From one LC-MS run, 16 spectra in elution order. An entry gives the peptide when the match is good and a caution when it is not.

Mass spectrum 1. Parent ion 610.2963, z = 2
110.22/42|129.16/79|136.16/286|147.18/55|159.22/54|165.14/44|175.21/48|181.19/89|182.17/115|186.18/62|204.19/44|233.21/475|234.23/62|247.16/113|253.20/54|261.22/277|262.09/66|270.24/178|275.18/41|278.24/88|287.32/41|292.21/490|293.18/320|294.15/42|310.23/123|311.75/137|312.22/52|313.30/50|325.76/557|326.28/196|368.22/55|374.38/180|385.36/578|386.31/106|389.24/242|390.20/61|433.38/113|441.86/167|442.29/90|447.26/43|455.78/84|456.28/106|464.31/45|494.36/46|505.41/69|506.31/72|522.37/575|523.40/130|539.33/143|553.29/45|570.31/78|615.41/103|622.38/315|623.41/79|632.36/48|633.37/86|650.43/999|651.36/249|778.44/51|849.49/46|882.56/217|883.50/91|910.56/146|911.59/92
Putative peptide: RLDHQPYQY
Assignment confidence: 0.99
Theoretical neutral mass: 1218.5782 Da | Explained intensity: 60% | Measured neutral mass: 1218.578 Da
Peak annotations: b5 650.43; b3 385.36; b4 522.37; b5²⁺ 325.76; y2-H2O 292.21; Imm-Y 136.16; b5 13C 651.36; a7 882.56; b6²⁺ 374.38; b2 270.24; b7 910.56; b4 13C 523.40; y2 310.23; y1 182.17; y3-NH3 456.28; b3 13C 386.31; b7 13C 911.59; b5-NH3 633.37; b7²⁺ 455.78; a1 129.16; y4 570.31; b4-NH3 505.41; b3-NH3 368.22; b2-NH3 253.20; b5-H2O 632.36; a4 494.36; y4-NH3 553.29; y1-NH3 165.14; Imm-H 110.22

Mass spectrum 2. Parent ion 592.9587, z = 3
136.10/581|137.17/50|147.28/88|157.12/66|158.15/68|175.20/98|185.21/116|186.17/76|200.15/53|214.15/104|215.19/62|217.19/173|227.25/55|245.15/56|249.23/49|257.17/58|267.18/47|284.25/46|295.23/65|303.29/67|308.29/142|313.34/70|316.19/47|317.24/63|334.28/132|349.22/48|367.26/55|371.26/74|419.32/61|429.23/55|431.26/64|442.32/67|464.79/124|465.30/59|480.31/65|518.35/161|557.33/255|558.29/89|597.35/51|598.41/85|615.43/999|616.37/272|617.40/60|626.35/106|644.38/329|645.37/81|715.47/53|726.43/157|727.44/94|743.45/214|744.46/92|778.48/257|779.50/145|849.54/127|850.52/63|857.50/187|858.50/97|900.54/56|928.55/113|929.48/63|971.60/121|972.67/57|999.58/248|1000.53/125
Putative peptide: RVDAN(+0.98)SVNAAYPSQAGR
Assignment confidence: 0.98
Theoretical neutral mass: 1775.8551 Da | Explained intensity: 75% | Measured neutral mass: 1775.854 Da
Peak annotations: y6 615.43; Imm-Y 136.10; b6 644.38; y6 13C 616.37; y7 778.48; b5 557.33; b10 999.58; b7 743.45; b8 857.50; y5 518.35; b7-NH3 726.43; y7 13C 779.50; y6²⁺ 308.29; y8 849.54; b10 13C 1000.53; b9²⁺ 464.79; b9 928.55; b6-H2O 626.35; y2-H2O 214.15; y1 175.20; b8 13C 858.50; b7-NH3 13C 727.44; b7 13C 744.46; b5 13C 558.29; y6-NH3 598.41; b6 13C 645.37; b3 371.26; y1-NH3 158.15; y3 303.29; b4 442.32; y4 431.26; y8 13C 850.52; b9 13C 929.48; b8²⁺ 429.23; a7 715.47; y6-H2O 597.35

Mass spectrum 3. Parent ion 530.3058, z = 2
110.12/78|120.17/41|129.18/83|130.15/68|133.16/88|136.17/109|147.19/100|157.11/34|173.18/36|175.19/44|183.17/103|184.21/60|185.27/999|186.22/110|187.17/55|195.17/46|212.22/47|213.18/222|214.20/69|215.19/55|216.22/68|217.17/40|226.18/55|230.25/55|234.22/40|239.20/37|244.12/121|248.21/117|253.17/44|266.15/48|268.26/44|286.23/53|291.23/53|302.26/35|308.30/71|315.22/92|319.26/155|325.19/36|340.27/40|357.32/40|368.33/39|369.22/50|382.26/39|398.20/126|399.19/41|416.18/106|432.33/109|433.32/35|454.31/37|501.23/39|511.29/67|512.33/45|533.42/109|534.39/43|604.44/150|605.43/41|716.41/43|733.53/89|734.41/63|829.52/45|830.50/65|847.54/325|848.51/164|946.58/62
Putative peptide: LVNEATLATK
Assignment confidence: 0.99
Theoretical neutral mass: 1058.5972 Da | Explained intensity: 55% | Measured neutral mass: 1058.597 Da
Peak annotations: a2 185.27; y8 847.54; b2 213.18; y8 13C 848.51; y3 319.26; y6 604.44; y2 248.21; y4 432.33; y5 533.42; y1 147.19; y7 733.53; y1-H2O 129.18; y8-NH3 830.50; y9 946.58; y2-H2O 230.25; b2-H2O 195.17; y8-H2O 829.52; y7-NH3 716.41; y5 13C 534.39; y6 13C 605.43; y3-NH3 302.26; y4 13C 433.32

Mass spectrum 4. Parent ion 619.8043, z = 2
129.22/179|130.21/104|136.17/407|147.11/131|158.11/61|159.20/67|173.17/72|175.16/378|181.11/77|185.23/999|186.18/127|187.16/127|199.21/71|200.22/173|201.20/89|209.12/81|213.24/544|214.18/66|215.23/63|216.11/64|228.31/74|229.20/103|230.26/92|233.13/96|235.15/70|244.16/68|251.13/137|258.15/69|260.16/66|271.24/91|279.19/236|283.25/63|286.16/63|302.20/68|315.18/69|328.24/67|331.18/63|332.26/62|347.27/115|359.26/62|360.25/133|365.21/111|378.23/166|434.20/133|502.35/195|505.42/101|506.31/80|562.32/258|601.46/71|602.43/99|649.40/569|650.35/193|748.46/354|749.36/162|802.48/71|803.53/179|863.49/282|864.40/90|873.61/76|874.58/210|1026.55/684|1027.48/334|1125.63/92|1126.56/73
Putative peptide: IVYDVSGAGSDR
Assignment confidence: 0.99
Theoretical neutral mass: 1237.5939 Da | Explained intensity: 57% | Measured neutral mass: 1237.594 Da
Peak annotations: a2 185.23; y10 1026.55; y7 649.40; b2 213.24; Imm-Y 136.17; y1 175.16; y8 748.46; y10 13C 1027.48; y9 863.49; y6 562.32; y7 13C 650.35; y8 13C 749.36; y3-NH3 360.25; y4 434.20; y5 505.42; y11 1125.63; y9 13C 864.40; y11 13C 1126.56; y1-NH3 158.11

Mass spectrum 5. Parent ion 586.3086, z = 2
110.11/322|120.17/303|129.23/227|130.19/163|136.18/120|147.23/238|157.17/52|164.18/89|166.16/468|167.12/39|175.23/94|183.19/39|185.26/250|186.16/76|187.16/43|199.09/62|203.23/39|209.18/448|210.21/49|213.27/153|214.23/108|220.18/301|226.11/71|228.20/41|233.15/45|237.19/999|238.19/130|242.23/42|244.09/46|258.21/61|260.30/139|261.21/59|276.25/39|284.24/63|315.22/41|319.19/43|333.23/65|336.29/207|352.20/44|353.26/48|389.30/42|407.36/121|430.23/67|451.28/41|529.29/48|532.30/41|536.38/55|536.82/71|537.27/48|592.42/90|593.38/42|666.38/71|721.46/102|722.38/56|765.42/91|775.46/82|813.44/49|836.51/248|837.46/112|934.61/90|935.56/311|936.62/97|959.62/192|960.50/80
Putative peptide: VHVN(+0.98)EGQFLK
Assignment confidence: 0.90
Close rivals: VHVNEGQ(+0.98)FLK (confidence 0.10)
The fragments leave the site open.
Theoretical neutral mass: 1170.6033 Da | Explained intensity: 54% | Measured neutral mass: 1170.603 Da
Peak annotations for the first candidate: b2 237.19; a2 209.18; Imm-H 110.11; y8 935.56; Imm-F 120.17; y7 836.51; y1 147.23; y1-H2O 129.23; b3 336.29; y2 260.30; y3 407.36; y7 13C 837.46; y6 721.46; y8 13C 936.62; b7 765.42; y5 592.42; y9²⁺ 536.82; y6 13C 722.38; y3-H2O 389.30; y5 13C 593.38; y2-H2O 242.23; b4 451.28

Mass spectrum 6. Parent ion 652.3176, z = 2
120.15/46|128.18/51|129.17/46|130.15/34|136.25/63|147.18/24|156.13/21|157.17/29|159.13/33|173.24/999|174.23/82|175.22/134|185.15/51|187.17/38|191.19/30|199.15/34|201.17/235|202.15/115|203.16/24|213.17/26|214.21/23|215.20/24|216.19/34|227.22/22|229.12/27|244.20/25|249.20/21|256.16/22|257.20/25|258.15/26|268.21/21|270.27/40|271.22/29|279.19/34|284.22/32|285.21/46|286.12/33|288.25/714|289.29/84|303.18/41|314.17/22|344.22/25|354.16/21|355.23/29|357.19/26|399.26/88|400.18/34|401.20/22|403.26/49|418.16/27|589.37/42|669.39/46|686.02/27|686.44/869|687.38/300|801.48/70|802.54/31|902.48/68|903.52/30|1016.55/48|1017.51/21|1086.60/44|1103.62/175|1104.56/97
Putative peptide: SISNTDPWDIR
Assignment confidence: 0.99
Theoretical neutral mass: 1302.6204 Da | Explained intensity: 70% | Measured neutral mass: 1302.621 Da
Peak annotations: a2 173.24; y5 686.44; y2 or b3 288.25; y5 13C 687.38; b2 201.17; y9 1103.62; y1 175.22; y9 13C 1104.56; y6 801.48; y7 902.48; y3 403.26; y5-NH3 669.39; y9-NH3 1086.60; y4 589.37; Imm-W 159.13; y6 13C 802.54; y7 13C 903.52; y1-H2O 157.17

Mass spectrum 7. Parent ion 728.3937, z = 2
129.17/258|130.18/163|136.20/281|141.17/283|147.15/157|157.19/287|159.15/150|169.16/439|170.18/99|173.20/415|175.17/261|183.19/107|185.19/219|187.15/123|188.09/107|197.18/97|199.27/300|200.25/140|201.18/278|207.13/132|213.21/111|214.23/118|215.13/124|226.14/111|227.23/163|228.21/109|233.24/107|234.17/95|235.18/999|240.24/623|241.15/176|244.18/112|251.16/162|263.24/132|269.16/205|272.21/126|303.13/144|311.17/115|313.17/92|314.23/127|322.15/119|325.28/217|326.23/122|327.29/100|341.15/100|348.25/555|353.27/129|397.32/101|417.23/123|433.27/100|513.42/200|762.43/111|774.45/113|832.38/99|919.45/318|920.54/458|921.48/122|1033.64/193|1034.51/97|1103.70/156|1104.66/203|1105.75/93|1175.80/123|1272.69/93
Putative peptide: AIPAAISATENLER
Assignment confidence: 0.65
Measured neutral mass: 1454.773 Da
Peak annotations: y8 919.45; a2 or y1-H2O 157.19; y1 175.17; b2 185.19; a4 325.28; y10 1103.70; b4 353.27; y3 417.23; y7 832.38

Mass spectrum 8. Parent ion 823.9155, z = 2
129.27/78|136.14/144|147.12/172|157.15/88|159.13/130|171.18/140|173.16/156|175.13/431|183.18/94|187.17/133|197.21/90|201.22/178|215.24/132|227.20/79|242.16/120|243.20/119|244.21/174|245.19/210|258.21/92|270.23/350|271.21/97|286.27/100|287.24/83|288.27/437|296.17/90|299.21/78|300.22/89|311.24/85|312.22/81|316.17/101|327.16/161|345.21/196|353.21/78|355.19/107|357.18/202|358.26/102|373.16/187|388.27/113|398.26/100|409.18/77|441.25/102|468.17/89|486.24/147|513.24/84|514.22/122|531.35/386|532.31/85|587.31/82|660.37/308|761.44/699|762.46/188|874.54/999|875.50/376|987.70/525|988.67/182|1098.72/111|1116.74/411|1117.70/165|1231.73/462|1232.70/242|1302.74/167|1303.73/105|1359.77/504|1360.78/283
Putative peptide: SSLGADEILTENEIR
Assignment confidence: 0.99
Theoretical neutral mass: 1645.8159 Da | Explained intensity: 66% | Measured neutral mass: 1645.816 Da
Peak annotations: y7 874.54; y6 761.44; y8 987.70; y12 1359.77; y10 1231.73; y2 or b3 288.27; b2 or y1 175.13; y9 1116.74; y4 or b6 531.35; y7 13C 875.50; b3-H2O or y2-H2O 270.23; y5 or b7 660.37; y12 13C 1360.78; y10 13C 1232.70; b4 345.21; y6 13C 762.46; y8 13C 988.67; a2 147.12; y11 1302.74; y9 13C 1117.70; b4-H2O 327.16; a5 388.27; y9-H2O or b11-H2O 1098.72; y11 13C 1303.73; b5-H2O 398.26; b2-H2O or y1-H2O 157.15; b6-H2O 513.24

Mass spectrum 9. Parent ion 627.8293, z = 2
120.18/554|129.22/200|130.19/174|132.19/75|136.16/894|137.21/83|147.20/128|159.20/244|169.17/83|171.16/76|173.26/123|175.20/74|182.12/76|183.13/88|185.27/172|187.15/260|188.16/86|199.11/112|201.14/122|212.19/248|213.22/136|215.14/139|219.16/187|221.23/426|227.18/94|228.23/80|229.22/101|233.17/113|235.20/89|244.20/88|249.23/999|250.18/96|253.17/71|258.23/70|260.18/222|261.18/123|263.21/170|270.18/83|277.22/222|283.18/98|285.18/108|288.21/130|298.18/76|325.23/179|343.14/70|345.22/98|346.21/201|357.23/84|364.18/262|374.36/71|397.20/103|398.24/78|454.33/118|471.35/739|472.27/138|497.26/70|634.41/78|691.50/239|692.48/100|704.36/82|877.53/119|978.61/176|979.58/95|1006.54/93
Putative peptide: YITWGYPNLK
Assignment confidence: 0.99
Theoretical neutral mass: 1253.6445 Da | Explained intensity: 38% | Measured neutral mass: 1253.644 Da
Peak annotations: a2 249.23; y4 471.35; Imm-W 159.20; y6 691.50; b2 277.22; y2 260.18; y6²⁺ 346.21; y1-H2O 129.22; y8 978.61; y4 13C 472.27; y1 147.20; y7 877.53; y4-NH3 454.33; y6 13C 692.48; y8 13C 979.58; y3-NH3 357.23; y5 634.41; y3 374.36

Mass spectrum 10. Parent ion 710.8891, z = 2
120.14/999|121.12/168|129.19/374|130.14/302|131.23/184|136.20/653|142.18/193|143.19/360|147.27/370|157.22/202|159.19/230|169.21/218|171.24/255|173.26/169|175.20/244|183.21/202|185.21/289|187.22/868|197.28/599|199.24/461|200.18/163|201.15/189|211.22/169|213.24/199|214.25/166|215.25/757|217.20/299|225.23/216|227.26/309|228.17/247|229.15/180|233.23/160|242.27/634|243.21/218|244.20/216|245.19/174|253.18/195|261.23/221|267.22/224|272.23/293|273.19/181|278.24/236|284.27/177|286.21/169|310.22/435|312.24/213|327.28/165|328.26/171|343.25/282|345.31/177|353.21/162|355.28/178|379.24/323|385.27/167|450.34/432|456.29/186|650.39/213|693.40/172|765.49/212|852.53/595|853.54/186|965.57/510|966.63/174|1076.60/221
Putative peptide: ITLQLSDTVATMK
Assignment confidence: 0.99
Theoretical neutral mass: 1419.7643 Da | Explained intensity: 38% | Measured neutral mass: 1419.764 Da
Peak annotations: a2 187.22; b2 215.25; b2-H2O 197.28; y8 852.53; y9 965.57; b3-H2O 310.22; y4 450.34; y1-H2O 129.19; y1 147.27; y3 379.24; y2 278.24; y2-NH3 261.23; y10-NH3 1076.60; y6 650.39; y7 765.49; b4 456.29; y8 13C 853.54; y9 13C 966.63; b3 328.26

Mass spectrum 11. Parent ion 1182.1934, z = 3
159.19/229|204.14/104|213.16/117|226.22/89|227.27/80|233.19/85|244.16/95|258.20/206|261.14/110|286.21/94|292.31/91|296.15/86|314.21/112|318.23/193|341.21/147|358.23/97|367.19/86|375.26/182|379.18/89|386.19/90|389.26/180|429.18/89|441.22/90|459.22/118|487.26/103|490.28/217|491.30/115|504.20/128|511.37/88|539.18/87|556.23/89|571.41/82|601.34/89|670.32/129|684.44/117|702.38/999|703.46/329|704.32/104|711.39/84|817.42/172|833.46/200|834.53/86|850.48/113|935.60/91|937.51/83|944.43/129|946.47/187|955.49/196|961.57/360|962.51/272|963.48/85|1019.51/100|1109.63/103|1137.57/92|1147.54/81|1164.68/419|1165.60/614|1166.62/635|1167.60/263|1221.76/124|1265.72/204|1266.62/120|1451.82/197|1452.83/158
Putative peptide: KYGSYAYQPYNENTGADGIWVGYEDPDTAGNK selected as M+1
Assignment confidence: 0.98
Theoretical neutral mass: 3542.5539 Da | Explained intensity: 54% | Measured neutral mass: 3543.558 Da (M+1 peak)
Peak annotations: y7 702.38; y11 1166.62; b8 961.57; y7 13C 703.46; b8 13C 962.51; y11 13C 1167.60; Imm-W 159.19; y5 490.28; y12 1265.72; b7 833.46; y13 1451.82; y3 318.23; y9 946.47; y4 389.26; y8 817.42; y13 13C 1452.83; b6 670.32; b8-NH3 944.43; b10 1221.76; y12 13C 1266.62; y2 261.14; y10 1109.63; y2-NH3 244.16; b2 292.31; b7 13C 834.53

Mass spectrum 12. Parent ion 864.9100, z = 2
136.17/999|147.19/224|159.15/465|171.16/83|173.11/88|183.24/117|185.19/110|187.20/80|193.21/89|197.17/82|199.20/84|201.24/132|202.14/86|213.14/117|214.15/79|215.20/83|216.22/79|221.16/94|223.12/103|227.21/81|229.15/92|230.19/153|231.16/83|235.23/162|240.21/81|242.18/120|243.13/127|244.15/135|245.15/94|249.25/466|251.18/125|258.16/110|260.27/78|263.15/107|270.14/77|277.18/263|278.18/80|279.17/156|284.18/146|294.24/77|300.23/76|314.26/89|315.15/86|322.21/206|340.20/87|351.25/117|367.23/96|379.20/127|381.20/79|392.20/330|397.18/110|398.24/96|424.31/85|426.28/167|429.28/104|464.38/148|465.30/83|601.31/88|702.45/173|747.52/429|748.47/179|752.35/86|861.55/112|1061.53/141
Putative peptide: LYDFEAENPGELGFK
Assignment confidence: 0.99
Theoretical neutral mass: 1727.8043 Da | Explained intensity: 38% | Measured neutral mass: 1727.805 Da
Peak annotations: Imm-Y 136.17; a2 249.25; y7 747.52; b3 392.20; b2 277.18; y1 147.19; y7 13C 748.47; y4 464.38; y10 or b9-H2O 1061.53; y3 351.25; y8 861.55; b2-NH3 260.27; y2 294.24

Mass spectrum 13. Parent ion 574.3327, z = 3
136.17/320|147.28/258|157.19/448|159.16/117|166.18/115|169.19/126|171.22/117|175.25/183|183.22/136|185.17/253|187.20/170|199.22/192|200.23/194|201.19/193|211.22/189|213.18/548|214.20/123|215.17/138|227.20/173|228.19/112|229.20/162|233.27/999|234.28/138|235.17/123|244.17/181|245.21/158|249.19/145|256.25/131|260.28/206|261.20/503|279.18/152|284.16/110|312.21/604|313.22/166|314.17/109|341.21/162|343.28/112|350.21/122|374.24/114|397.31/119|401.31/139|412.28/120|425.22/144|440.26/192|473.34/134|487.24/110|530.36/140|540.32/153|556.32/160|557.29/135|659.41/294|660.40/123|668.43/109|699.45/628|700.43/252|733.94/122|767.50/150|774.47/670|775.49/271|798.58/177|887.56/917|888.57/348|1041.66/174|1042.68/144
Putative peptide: GVVPDVIDKVPENVLK
Assignment confidence: 0.99
Theoretical neutral mass: 1719.9771 Da | Explained intensity: 18% | Measured neutral mass: 1719.976 Da
Peak annotations: y6 699.45; b2 157.19; y1 147.28; y6 13C 700.43; y2 260.28; y7 798.58; y9 1041.66; y9 13C 1042.68; y4 473.34; b3 256.25

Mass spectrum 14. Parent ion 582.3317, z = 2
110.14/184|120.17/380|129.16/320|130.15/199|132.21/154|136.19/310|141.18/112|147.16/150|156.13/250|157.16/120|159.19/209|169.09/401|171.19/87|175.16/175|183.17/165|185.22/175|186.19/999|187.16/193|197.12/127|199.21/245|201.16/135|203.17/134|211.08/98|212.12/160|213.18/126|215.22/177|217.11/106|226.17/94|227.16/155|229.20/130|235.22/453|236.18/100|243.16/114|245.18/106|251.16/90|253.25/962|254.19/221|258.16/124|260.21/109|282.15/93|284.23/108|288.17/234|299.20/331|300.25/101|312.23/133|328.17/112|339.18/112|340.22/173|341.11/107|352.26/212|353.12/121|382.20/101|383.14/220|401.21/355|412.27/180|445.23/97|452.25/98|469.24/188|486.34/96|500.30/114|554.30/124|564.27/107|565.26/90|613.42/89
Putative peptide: GQIITWIVPH
Assignment confidence: 0.99
Theoretical neutral mass: 1162.6499 Da | Explained intensity: 35% | Measured neutral mass: 1162.649 Da
Peak annotations: b2 186.19; y2 253.25; y2-H2O 235.22; b2-NH3 169.09; b3 299.20; y1 156.13; y3 352.26; Imm-W 159.19; Imm-H 110.14; b4 412.27; b3-NH3 282.15

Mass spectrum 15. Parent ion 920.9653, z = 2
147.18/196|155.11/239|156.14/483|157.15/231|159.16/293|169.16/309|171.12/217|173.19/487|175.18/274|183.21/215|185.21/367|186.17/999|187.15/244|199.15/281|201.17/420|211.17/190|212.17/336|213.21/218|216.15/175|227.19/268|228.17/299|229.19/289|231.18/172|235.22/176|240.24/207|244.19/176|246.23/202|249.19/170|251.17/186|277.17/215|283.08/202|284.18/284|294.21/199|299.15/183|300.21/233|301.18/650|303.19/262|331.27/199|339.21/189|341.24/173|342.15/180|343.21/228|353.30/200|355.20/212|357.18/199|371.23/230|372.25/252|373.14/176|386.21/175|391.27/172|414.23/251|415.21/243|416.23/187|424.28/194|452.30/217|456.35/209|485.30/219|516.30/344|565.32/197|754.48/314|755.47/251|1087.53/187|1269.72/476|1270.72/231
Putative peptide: NADIASPPGYTPAVALFH
Assignment confidence: 0.99
Theoretical neutral mass: 1839.9155 Da | Explained intensity: 30% | Measured neutral mass: 1839.916 Da
Peak annotations: b2 186.17; b3 301.18; y1 156.14; y12 1269.72; y7 754.48; b2-NH3 169.16; b3-NH3 284.18; y2 303.19; b4 414.23; y12 13C 1270.72; b5 485.30; b3-H2O 283.08; b11 1087.53; a4 386.21

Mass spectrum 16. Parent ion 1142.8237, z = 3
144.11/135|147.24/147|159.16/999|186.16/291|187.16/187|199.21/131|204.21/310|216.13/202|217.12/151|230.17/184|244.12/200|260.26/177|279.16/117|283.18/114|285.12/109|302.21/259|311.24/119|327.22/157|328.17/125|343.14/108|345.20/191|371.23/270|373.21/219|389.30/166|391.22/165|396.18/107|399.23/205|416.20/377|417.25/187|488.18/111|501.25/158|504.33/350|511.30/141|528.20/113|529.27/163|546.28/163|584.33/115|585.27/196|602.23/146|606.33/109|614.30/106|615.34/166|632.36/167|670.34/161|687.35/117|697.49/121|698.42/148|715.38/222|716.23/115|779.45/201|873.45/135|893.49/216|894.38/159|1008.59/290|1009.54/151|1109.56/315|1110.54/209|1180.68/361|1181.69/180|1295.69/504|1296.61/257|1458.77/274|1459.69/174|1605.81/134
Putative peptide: SVWDNIDTQSESNTNEFYDATDNFQDELK selected as M+1
Assignment confidence: 0.98
Theoretical neutral mass: 3424.4491 Da | Explained intensity: 57% | Measured neutral mass: 3425.449 Da (M+1 peak)
Peak annotations: Imm-W 159.16; y11 1295.69; y10 1180.68; y4 504.33; y9 1109.56; y8 1008.59; y12 1458.77; y3-H2O 371.23; y11 13C 1296.61; b6 715.38; b3 373.21; y7 893.49; y9 13C 1110.54; y6 779.45; b5-NH3 585.27; a3 345.20; y10 13C 1181.69; y2 260.26; y5 632.36; y3 389.30; y5-NH3 615.34; y7 13C 894.38; y8 13C 1009.54; b6-NH3 698.42; y1 147.24; b5 602.23; y13 1605.81; b5-H2O 584.33; b6 13C 716.23; b4 488.18; y5-H2O 614.30

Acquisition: The specimen is from Apis mellifera. Hemolymph hemocytes pelleted, washed with EDTA-DPBS or EDTA-ABC, cell-surface shaving with trypsin 1 h at 37°C, supernatant further digested 16 h, Omix tip cleanup; nano LC (uPAC column) on Orbitrap Exploris 240, 60 min DDA shotgun. Experimental condition: material: hemocytes; extract: cell-surface tryptic shaving peptides. Digested with trypsin. Acquisition: HCD on Orbitrap Exploris 240. Fragment m/z values are accurate only to about 0.5.